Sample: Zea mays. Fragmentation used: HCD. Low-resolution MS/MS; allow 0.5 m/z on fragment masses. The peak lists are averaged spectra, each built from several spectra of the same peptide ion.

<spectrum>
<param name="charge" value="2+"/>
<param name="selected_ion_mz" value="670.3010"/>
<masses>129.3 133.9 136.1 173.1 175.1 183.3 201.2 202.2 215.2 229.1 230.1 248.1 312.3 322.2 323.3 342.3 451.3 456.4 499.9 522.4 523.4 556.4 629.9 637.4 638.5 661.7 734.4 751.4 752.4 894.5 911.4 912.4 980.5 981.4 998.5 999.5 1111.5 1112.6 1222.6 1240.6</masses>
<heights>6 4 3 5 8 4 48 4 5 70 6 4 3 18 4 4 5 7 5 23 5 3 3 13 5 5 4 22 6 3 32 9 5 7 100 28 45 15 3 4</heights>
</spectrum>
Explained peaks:
m/z 175.1: y1
m/z 322.2: y2
m/z 451.3: y3
m/z 522.4: y4
m/z 637.4: y5
m/z 751.4: y6
m/z 911.4: y7
m/z 456.4: y7 2+
m/z 998.5: y8
m/z 499.9: y8 2+
m/z 1111.5: y9
m/z 556.4: y9 2+
m/z 1240.6: y10
m/z 229.1: b2
m/z 342.3: b3
m/z 734.4: y6-NH3
m/z 894.5: y7-NH3
m/z 980.5: y8-H2O
m/z 981.4: y8-NH3
m/z 1222.6: y10-H2O
m/z 201.2: a2
m/z 523.4: y4 M+1
m/z 638.5: y5 M+1
m/z 752.4: y6 M+1
m/z 912.4: y7 M+1
m/z 999.5: y8 M+1
m/z 1112.6: y9 M+1
Top candidate: VEISC(cam)NDAEFR [high]
Modified residues: carbamidomethylation on C5 | Monoisotopic mass: 1338.5874 Da | Intensity explained: 90% | Stretches of unproven order: none